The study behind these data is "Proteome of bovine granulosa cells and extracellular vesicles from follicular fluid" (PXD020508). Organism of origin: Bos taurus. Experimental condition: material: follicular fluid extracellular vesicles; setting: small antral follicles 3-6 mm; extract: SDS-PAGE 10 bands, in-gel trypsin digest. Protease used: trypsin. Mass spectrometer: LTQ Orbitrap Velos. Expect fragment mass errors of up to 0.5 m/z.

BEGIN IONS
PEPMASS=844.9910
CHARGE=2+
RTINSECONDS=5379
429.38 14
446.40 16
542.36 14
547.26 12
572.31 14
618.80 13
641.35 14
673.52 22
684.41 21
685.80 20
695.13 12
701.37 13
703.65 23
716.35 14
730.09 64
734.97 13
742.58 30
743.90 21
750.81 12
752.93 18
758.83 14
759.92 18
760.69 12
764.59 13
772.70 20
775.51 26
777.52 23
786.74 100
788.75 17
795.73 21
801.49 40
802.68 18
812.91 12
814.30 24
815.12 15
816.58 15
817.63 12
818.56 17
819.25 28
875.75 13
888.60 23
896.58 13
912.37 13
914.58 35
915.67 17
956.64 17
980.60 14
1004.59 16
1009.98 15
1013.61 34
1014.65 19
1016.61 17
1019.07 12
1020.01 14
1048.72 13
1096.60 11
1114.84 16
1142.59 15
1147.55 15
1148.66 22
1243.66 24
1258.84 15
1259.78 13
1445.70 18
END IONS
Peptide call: IGKFTEVLKTHGFLV (very high)
Modifications: none
Calculated mass: 1687.9661 Da
Precursor error: +0.8 ppm
Intensity explained: 43%
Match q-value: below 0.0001
Source protein: Large ribosomal subunit protein uL13 (RPL13A, Q3SZ90)
Ions assigned:
b4-NH3 429.38
b4 446.40
b5 547.26
y5 572.31
y6 673.52
b13^2+ 730.09
y13^2+ 759.92
b7 775.51
b14^2+ 786.74
y7 801.49
y7 iso1 802.68
b8 888.60
y8-H2O 896.58
y8 914.58
y8 iso1 915.67
y9 1013.61
y9 iso1 1014.65
b9 1016.61
y10 1142.59
y11 1243.66